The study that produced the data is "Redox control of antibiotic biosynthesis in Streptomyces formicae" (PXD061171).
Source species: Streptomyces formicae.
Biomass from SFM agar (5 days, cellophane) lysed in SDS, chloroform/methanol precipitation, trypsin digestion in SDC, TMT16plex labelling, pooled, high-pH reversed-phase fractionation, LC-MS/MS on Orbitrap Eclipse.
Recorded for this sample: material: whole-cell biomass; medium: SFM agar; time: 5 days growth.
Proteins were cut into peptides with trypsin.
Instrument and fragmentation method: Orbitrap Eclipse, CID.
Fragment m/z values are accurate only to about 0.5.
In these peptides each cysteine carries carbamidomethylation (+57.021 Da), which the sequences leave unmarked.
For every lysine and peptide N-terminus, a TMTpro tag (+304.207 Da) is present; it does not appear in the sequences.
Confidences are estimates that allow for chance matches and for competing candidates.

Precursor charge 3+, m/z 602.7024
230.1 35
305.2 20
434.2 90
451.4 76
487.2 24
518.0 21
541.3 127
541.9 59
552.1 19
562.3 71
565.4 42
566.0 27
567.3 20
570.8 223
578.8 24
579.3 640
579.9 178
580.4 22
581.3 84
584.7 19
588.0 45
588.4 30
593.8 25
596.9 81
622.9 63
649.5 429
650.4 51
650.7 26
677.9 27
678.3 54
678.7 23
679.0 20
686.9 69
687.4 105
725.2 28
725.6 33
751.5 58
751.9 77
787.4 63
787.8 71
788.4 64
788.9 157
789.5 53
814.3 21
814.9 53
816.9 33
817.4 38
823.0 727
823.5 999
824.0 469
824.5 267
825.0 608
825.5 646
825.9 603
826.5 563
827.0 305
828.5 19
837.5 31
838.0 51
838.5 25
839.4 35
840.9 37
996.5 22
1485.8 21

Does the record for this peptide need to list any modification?
No reportable modification.

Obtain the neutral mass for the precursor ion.
1805.085 Da, which is the difference m/z − 1.00728 multiplied by 3.

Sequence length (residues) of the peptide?
The peptide is 7 residues long.

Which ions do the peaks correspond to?
434.2 -> b1 | 451.4 -> y1 | 541.3 -> y4++ | 562.3 -> b2 | 570.8 -> b4-H2O++ or b4-NH3++ | 579.3 -> b4++ | 596.9 -> prec-H2O+++ | 622.9 -> y5++ | 649.5 -> y3 | 650.4 -> y3 isotope | 687.4 -> y6++ | 725.6 -> b3

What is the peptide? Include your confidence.
EQYKPTK (firm)

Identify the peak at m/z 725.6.
Identity of m/z 725.6: b3 - the first 3 residues (EQY), charge 1+.

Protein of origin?
Aminopeptidase Y (Arg, Lys, Leu preference) (KY5_4733c, A0A291QDH2), residues 159 to 165.

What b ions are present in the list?
b1, b2, b3 and b4.

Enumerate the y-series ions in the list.
y1, y3, y4, y5 and y6.